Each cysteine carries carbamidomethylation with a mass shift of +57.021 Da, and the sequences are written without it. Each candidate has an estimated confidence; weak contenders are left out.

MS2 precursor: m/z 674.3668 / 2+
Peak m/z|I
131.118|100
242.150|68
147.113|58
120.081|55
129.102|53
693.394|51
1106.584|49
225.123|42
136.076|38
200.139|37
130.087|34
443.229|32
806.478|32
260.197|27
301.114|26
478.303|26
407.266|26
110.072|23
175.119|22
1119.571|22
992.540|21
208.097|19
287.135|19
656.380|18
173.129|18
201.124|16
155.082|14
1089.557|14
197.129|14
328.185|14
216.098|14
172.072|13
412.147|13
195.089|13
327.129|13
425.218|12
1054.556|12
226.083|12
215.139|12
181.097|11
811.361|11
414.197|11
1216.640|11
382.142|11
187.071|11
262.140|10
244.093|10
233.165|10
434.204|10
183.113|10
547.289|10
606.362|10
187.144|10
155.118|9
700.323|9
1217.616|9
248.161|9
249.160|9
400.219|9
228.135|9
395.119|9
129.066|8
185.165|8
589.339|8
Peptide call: LQNGEISQAFLK, very high
Precursor error: -0.3 ppm
Explained intensity: 56%
Backbone bonds with an ion: 9 of 11
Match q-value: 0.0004
Measured neutral mass: 1346.719 Da
Identified fragments: b2 242.150, y1 147.113, imm. F 120.081, y1-H2O 129.102, y6 693.394, y10 1106.584, b2-NH3 225.123, y1-NH3 130.087, y7 806.478, y2 260.197, internal NGE 301.114, y4 478.303, y3 407.266, y9 992.540, internal SQA 287.135, internal IS-CO 173.129, internal IS 201.124, y10-NH3 1089.557, internal SQ 216.098, internal NG 172.072, internal NGEI 414.197, y11-H2O 1216.640, internal GE 187.071, internal SQAF 434.204, internal IS-H2O 183.113, y5 606.362, y11-NH3 1217.616, internal ISQA 400.219, y5-NH3 589.339

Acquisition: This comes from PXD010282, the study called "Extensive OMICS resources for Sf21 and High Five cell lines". Organisms in this study: Spodoptera frugiperda and Trichoplusia ni. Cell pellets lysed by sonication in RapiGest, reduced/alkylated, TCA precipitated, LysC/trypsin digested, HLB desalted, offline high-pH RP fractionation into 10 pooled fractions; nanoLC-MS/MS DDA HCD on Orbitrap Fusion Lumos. The proteins underwent trypsin digestion. Note that fragments of known charge are reported as if singly charged.